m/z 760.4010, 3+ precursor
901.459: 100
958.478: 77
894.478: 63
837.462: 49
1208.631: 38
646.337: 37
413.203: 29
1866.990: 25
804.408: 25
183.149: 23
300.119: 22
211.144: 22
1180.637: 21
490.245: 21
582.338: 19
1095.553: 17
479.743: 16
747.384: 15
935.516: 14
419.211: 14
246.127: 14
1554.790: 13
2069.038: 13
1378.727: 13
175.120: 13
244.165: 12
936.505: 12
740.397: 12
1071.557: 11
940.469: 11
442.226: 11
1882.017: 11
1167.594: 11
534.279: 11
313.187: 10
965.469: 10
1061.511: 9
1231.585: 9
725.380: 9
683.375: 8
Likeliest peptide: LPSDPSKPIIC(+57.02)IGPGTGVAPM(+15.99)R
Posterior probability: 0.99
PTMs: carbamidomethylation on C11 and oxidation on M21 | Precursor mass error: -0.1 ppm | Source protein: NADPH--cytochrome P450 reductase (cprA, A0A8S9A135) | Residues: 534-555 | Species: Sordaria macrospora | Order not shown by the fragments: L1-P2, S3-D4, P5-K7, P8-I9, G17-V18, P20-M21
Ions assigned:
175.120	y1
183.149	a2
211.144	b2
300.119	internal PSD
313.187	internal PSK
413.203	b4
419.211	y3
442.226	y9-H2O^2
479.743	y10^2
490.245	y4
582.338	y6-CH4SO
646.337	y6
725.380	b7
747.384	y7
804.408	y8
837.462	y9-CH4SO
894.478	y10-CH4SO
901.459	y9
935.516	b9
940.469	y10-H2O
958.478	y10
1071.557	y11
1167.594	y12-CH4SO
1180.637	a11
1208.631	b11
1231.585	y12
1378.727	b13
1554.790	y15
1866.990	y18
2069.038	y20

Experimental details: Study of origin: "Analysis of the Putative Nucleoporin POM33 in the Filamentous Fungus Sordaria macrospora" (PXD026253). This sample is of Sordaria macrospora origin. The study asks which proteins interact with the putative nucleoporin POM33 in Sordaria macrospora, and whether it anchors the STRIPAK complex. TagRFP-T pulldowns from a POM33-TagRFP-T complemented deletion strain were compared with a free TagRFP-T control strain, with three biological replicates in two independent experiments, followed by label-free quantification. The peptides come from proteins digested with trypsin. Mass spectrometer used: Q Exactive HF. Charge deconvolution was applied to those fragments whose charge was readable.